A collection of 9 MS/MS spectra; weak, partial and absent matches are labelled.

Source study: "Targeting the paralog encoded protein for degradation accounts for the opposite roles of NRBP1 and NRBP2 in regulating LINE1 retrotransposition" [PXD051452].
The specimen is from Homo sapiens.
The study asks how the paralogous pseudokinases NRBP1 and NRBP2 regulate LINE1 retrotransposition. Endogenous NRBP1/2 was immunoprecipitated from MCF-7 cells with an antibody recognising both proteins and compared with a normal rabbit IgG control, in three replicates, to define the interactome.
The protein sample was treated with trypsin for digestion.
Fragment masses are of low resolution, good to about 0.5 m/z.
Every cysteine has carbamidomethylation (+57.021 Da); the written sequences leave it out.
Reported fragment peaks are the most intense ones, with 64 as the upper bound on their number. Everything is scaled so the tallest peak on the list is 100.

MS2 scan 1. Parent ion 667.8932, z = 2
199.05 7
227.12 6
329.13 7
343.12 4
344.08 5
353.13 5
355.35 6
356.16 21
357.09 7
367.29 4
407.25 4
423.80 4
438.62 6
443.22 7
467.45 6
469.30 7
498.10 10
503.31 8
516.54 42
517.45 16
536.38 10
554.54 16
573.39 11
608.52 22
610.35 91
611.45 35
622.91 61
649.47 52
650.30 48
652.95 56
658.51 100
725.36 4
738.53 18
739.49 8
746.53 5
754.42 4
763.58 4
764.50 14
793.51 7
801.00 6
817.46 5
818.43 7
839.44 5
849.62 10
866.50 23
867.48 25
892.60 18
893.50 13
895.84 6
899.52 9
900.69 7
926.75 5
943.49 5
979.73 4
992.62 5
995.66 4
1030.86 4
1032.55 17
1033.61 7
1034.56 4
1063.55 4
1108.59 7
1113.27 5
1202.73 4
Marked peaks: [(343.12, "y3+ +APR"), (610.35, "y6+ +PAV"), (738.53, "y7+ +K"), (866.50, "y8+ +Q"), (979.73, "y9+ +I"), (1108.59, "y10+ +E"), (227.12, "b2+ +(+26)-SL"), (356.16, "b3+ +E"), (469.30, "b4+ +I"), (725.36, "b6+ +QK"), (893.50, "b8+ +PA"), (992.62, "b9+ +V"), (1063.55, "b10+ +A"), (199.05, "a2+"), (658.51, "precursor-H2O++"), (611.45, "y6+ isotope"), (739.49, "y7+ isotope")]
Peptide call: (+26)-SLEIQKPAVAPR [75%]; other [25%]

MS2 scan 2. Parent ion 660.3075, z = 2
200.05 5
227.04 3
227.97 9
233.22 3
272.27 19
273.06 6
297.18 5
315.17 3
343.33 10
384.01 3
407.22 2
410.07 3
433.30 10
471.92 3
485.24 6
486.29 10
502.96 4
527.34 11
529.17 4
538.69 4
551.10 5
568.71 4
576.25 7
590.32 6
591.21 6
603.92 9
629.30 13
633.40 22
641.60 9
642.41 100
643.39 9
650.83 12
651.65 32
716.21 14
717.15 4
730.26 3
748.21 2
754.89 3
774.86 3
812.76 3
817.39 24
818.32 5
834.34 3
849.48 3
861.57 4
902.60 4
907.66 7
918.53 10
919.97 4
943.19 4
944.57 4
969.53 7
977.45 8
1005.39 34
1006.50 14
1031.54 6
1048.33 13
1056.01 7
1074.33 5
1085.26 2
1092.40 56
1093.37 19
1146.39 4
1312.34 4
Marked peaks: [(272.27, "y2+ +PR"), (343.33, "y3+ +A"), (716.21, "y6+ +DDE(me)"), (817.39, "y7+ +T"), (918.53, "y8+ +T"), (1005.39, "y9+ +S"), (1092.40, "y10+ +S"), (227.97, "b2+ +NL"), (315.17, "b3+ +S"), (834.34, "b8+"), (977.45, "b9+ +E(me)"), (1048.33, "b10+ +A"), (1074.33, "y10-H2O+"), (297.18, "b3-H2O+"), (485.24, "b5-H2O+"), (1031.54, "b10-NH3+"), (200.05, "a2+"), (576.25, "a6+"), (486.29, "y4+ or b5-NH3+"), (651.65, "precursor-H2O++"), (717.15, "y6+ isotope"), (818.32, "y7+ isotope"), (1006.50, "y9+ isotope"), (1093.37, "y10+ isotope")]
Peptide call: NLSSTTDDE(me)APR [85%]; other [15%]

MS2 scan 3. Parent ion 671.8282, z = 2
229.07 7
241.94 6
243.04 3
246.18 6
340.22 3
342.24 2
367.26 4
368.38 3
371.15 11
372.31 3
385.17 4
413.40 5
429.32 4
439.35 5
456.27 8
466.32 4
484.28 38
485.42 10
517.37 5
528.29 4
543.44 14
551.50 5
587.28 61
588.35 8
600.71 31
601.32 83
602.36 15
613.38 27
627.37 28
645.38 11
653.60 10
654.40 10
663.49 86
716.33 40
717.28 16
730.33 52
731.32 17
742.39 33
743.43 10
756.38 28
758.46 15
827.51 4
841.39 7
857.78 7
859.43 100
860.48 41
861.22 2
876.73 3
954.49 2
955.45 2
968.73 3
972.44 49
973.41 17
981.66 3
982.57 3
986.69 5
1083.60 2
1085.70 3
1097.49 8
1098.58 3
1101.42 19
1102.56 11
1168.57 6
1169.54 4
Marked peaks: none
Peptide call: not identified

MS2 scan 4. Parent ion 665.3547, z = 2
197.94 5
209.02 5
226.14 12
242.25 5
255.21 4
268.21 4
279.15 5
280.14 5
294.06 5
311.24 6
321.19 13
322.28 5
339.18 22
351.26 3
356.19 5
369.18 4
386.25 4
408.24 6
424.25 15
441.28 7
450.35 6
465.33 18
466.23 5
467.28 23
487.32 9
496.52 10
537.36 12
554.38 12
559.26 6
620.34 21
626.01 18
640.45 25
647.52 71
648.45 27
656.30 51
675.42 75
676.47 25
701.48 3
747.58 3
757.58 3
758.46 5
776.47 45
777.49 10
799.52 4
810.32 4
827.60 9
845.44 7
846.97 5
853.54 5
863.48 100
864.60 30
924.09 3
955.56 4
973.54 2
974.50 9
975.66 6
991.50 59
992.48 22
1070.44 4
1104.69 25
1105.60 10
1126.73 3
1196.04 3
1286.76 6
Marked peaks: [(408.24, "y4+"), (465.33, "y5+ +G"), (675.42, "y7+ +PL"), (776.47, "y8+ +T"), (863.48, "y9+ +S"), (991.50, "y10+ +Q"), (496.52, "y10++"), (1104.69, "y11+ +L"), (226.14, "b2+ +(+26)-QA"), (339.18, "b3+ +L"), (467.28, "b4+ +Q"), (554.38, "b5+ +S"), (758.46, "y8-H2O+"), (845.44, "y9-H2O+"), (973.54, "y10-H2O+"), (974.50, "y10-NH3+"), (487.32, "y10-H2O++"), (209.02, "b2-NH3+"), (450.35, "b4-NH3+"), (537.36, "b5-NH3+"), (311.24, "a3+"), (321.19, "y3+ or b3-H2O+"), (656.30, "precursor-H2O++"), (466.23, "y5+ isotope"), (676.47, "y7+ isotope"), (777.49, "y8+ isotope"), (864.60, "y9+ isotope"), (975.66, "y10-NH3+ isotope"), (992.48, "y10+ isotope"), (1105.60, "y11+ isotope")]
Peptide call: (+26)-QALQSTPLGSSSK [80%]; other [20%]

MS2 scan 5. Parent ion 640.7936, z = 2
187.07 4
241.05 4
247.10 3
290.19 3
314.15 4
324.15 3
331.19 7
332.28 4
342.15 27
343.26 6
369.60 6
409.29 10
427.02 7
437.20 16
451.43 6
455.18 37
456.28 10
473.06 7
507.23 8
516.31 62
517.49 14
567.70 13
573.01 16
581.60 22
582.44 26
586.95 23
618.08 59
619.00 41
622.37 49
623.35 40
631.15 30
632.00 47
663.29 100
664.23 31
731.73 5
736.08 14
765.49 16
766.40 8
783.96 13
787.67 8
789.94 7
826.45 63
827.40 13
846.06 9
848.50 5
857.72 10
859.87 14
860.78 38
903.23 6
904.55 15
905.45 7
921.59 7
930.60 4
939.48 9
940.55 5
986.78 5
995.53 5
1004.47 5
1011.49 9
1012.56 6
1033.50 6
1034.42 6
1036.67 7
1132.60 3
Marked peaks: [(290.19, "y2+ +DR"), (516.31, "y4+ +PE"), (663.29, "y5+ +F"), (826.45, "y6+ +Y"), (939.48, "y7+ +L"), (342.15, "b3+ +(+26)-EGE"), (455.18, "b4+ +L"), (618.08, "b5+ +Y"), (765.49, "b6+ +F"), (921.59, "y7-H2O+"), (324.15, "b3-H2O+"), (437.20, "b4-H2O+"), (314.15, "a3+"), (632.00, "precursor-H2O++"), (456.28, "b4+ isotope"), (517.49, "y4+ isotope"), (664.23, "y5+ isotope"), (766.40, "b6+ isotope"), (827.40, "y6+ isotope"), (940.55, "y7+ isotope")]
Peptide call: (+26)-EGELYFPEDR [80%]; other [20%]

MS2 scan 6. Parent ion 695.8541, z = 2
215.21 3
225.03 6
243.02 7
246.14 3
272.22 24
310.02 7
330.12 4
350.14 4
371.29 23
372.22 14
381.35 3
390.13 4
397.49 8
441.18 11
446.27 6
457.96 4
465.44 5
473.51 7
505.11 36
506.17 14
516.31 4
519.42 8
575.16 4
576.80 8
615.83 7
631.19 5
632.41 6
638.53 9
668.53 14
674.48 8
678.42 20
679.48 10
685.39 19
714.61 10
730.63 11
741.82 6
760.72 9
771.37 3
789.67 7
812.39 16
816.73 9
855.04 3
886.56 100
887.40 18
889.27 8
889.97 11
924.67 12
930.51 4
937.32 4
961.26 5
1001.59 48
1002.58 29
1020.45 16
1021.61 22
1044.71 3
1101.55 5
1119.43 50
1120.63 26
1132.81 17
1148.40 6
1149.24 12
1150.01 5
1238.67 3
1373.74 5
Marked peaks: [(272.22, "y2+ +PR"), (371.29, "y3+ +V"), (886.56, "y8+"), (1001.59, "y9+ +D"), (243.02, "b2+ +(+26)-ES"), (390.13, "b3+ +F"), (505.11, "b4+ +D"), (1020.45, "b9+"), (1119.43, "b10+ +V"), (685.39, "y6-NH3+"), (225.03, "b2-H2O+"), (1101.55, "b10-H2O+"), (215.21, "a2+"), (506.17, "b4+ isotope"), (887.40, "y8+ isotope"), (1002.58, "y9+ isotope")]
Peptide call: (+26)-ESFDPSAFLVPR [85%]; other [15%]

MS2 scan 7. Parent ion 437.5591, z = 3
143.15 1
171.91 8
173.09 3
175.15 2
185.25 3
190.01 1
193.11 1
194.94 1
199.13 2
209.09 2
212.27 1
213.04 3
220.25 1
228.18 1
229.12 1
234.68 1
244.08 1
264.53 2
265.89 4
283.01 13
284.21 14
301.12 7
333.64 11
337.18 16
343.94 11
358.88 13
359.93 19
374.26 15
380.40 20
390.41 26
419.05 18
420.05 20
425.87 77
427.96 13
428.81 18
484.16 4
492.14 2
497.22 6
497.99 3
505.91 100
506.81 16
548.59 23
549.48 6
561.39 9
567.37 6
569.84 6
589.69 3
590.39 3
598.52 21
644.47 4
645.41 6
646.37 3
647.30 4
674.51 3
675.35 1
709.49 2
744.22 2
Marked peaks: [(567.37, "y5+"), (333.64, "y6++ +V"), (390.41, "y7++ +L"), (425.87, "y8++ +A"), (505.91, "y9++ +C"), (569.84, "y10++ +Q"), (380.40, "y10+++"), (598.52, "y11++ +G"), (301.12, "b3+ +N(deam)GQ"), (645.41, "b6+ +CAL"), (744.22, "b7+ +V"), (283.01, "b3-H2O+"), (646.37, "b6+ isotope")]
Peptide call: N(deam)GQCALVHAALR [98%]

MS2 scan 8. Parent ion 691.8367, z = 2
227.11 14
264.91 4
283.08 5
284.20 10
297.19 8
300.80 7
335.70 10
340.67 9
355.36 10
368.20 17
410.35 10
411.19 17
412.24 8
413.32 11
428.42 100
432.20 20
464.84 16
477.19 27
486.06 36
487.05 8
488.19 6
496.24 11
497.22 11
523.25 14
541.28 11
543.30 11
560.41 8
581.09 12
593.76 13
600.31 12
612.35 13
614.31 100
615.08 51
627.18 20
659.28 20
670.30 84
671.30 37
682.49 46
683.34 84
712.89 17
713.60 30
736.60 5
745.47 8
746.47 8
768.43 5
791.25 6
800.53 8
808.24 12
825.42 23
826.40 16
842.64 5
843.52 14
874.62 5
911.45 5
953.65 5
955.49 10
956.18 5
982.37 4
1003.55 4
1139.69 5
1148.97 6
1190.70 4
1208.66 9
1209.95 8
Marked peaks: [(428.42, "y3+ +PRR"), (670.30, "y5+ +IE"), (842.64, "y7+ +GD"), (486.06, "y8++ +Q"), (614.31, "y11++ +AGE"), (227.11, "b2+ +(+26)-EA"), (284.20, "b3+ +G"), (413.32, "b4+ +E"), (541.28, "b5+ +Q"), (955.49, "b9+"), (1208.66, "b11+ +PR"), (410.35, "y3-H2O+"), (411.19, "y3-NH3+"), (768.43, "y6-NH3+"), (825.42, "y7-NH3+"), (953.65, "y8-NH3+"), (1139.69, "y10-NH3+"), (523.25, "b5-H2O+"), (808.24, "b8-H2O+"), (1190.70, "b11-H2O+"), (682.49, "precursor-H2O++"), (671.30, "y5+ isotope")]
Peptide call: (+26)-EAGEQGDIEPRR [90%]

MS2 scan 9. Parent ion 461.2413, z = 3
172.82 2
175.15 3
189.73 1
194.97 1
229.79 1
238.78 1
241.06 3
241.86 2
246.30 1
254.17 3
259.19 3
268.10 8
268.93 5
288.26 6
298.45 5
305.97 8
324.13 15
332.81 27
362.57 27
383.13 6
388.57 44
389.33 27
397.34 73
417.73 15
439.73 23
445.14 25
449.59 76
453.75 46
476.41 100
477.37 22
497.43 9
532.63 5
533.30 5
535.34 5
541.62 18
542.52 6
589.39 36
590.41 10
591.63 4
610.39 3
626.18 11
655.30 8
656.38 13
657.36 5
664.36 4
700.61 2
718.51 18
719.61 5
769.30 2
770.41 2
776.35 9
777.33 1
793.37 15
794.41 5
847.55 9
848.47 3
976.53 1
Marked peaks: [(175.15, "y1+ +R"), (288.26, "y2+ +L"), (389.33, "y3+ +T"), (476.41, "y4+ +S"), (589.39, "y5+ +I"), (718.51, "y6+ +E"), (847.55, "y7+ +E"), (535.34, "b4+"), (268.10, "b4++"), (664.36, "b5+ +E"), (332.81, "b5++"), (793.37, "b6+ +E"), (397.34, "b6++"), (453.75, "b7++ +I"), (497.43, "b8++ +S"), (776.35, "b6-NH3+"), (477.37, "y4+ isotope"), (590.41, "y5+ isotope"), (719.61, "y6+ isotope"), (777.33, "b6-NH3+ isotope"), (794.41, "b6+ isotope"), (848.47, "y7+ isotope")]
Peptide call: (+26)-KNHEEEISTLR [70%]; other [30%]